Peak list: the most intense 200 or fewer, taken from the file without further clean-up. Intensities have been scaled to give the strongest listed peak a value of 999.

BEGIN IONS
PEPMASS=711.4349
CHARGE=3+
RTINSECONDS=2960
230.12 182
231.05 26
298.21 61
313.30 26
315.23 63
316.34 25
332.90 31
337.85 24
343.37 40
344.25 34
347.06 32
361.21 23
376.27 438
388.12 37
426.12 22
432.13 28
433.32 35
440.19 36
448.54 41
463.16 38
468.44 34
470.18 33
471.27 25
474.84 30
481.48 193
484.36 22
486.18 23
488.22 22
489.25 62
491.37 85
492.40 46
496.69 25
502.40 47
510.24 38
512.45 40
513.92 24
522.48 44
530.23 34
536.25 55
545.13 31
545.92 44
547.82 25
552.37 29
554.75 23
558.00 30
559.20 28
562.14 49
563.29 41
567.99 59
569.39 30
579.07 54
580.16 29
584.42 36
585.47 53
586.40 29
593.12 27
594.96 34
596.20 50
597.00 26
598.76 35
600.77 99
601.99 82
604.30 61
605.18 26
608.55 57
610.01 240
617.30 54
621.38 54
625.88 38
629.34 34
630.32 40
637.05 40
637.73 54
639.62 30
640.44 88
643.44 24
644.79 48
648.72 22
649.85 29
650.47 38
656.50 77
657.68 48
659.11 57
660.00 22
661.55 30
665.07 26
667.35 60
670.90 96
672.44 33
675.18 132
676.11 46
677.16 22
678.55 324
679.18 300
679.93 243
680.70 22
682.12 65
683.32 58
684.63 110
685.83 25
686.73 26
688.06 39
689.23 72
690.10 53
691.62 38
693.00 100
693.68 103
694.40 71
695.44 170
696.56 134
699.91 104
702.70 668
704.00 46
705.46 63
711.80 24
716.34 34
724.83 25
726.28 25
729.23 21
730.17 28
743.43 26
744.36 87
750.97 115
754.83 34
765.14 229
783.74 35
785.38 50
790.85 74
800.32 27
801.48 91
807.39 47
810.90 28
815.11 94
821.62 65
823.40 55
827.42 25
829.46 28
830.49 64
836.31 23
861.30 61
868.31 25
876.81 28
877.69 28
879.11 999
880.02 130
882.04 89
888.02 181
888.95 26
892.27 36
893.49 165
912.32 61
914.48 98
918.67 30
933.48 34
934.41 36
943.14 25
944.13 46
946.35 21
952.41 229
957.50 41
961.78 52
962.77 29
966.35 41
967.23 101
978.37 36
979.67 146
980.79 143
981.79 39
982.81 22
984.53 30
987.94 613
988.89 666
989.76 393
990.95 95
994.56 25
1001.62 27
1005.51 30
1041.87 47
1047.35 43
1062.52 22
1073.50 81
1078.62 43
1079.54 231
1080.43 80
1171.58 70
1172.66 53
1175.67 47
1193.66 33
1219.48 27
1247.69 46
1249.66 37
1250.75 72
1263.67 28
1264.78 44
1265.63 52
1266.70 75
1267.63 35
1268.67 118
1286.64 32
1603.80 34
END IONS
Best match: K[TMT6plex]LNVTEQEK[TMT6plex]IDK[TMT6plex] 0.75; alternatively [TMT6plex]-KLNVTEQEK[TMT6plex]IDK[TMT6plex] 0.20
These differ only in where the modification sits.
Organism: Homo sapiens; Measured neutral mass: 2131.283 Da
Fragment ions for the leading candidate: 879.11: b11++; 376.27: y1; 610.01: y6++; 765.14: b9++; 481.48: y4++; 888.02: y11++; 684.63: b4; 914.48: b6; 491.37: y2; 1171.58: b8; 604.30: y3; 585.47: b3; 1172.66: b8 M+1; 605.18: y3 M+1; 685.83: b4 M+1

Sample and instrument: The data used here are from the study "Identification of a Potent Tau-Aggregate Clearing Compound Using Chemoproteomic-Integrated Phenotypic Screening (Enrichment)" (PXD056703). Sample organism: Homo sapiens. Conditions of this sample: strain: SH-SY5Y; material: cell lysate; extract: streptavidin enrichment of probe-labelled proteins. The proteins underwent trypsin digestion. Spectra were acquired by CID fragmentation; the instrument was Orbitrap Fusion Lumos. Fragment m/z values are accurate only to about 0.5.